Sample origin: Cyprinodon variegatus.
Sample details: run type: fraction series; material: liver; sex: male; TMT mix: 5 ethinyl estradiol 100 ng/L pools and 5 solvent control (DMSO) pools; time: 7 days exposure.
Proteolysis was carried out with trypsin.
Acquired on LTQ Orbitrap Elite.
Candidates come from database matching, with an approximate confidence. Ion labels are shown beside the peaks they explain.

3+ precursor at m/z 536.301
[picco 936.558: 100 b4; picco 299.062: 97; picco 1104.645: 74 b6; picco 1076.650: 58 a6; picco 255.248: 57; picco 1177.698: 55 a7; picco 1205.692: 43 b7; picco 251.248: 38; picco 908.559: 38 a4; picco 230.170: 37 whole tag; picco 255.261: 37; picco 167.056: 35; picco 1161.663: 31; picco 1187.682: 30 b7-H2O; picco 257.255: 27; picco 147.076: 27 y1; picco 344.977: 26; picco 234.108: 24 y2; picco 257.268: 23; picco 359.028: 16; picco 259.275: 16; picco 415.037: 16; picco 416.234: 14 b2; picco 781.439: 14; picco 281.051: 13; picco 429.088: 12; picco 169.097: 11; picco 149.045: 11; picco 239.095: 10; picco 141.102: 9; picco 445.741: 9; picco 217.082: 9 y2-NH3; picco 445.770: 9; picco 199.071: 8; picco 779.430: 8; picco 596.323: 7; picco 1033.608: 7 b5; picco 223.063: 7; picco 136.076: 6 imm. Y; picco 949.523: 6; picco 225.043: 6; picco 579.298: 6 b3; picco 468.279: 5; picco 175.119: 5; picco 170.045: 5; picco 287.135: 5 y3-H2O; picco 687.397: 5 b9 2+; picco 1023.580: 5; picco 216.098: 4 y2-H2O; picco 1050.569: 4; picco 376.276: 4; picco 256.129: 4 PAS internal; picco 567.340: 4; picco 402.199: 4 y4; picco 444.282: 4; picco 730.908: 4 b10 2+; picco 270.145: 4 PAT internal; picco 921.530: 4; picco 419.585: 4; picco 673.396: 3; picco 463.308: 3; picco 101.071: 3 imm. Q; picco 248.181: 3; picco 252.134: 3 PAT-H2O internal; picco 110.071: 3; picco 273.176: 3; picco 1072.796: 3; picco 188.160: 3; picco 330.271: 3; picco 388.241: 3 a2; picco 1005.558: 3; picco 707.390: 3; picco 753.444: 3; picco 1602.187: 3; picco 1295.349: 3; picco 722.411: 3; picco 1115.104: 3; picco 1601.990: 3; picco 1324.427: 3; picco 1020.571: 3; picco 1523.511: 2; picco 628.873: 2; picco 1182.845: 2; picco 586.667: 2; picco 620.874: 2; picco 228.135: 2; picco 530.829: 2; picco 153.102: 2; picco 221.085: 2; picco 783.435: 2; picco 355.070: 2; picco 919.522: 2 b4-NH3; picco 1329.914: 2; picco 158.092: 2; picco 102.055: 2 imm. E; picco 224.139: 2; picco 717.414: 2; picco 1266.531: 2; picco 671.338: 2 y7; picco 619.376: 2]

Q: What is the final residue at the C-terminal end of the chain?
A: Q, glutamine.

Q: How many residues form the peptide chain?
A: The peptide is 11 residues long.

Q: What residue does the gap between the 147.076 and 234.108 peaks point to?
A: A gap of 87.032 fits serine (S), residue mass 87.032.

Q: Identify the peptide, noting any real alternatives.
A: [TMT6plex]-GEYK[TMT6plex]PATPASQ
ID confidence: very high, 99%

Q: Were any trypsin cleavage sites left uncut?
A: Zero missed sites.

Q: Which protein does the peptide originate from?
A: Fructose-bisphosphate aldolase (A0A3Q2EIU3), residues 342 to 352; the same sequence is also encoded elsewhere (other genes: 1).

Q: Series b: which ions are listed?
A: b2, b3, b4, b5, b6, b7, b9 and b10.

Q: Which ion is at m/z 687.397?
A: The peak at m/z 687.397 is assigned to b9 2+, which represents the first 9 residues (GEYKPATPA), charge 2+.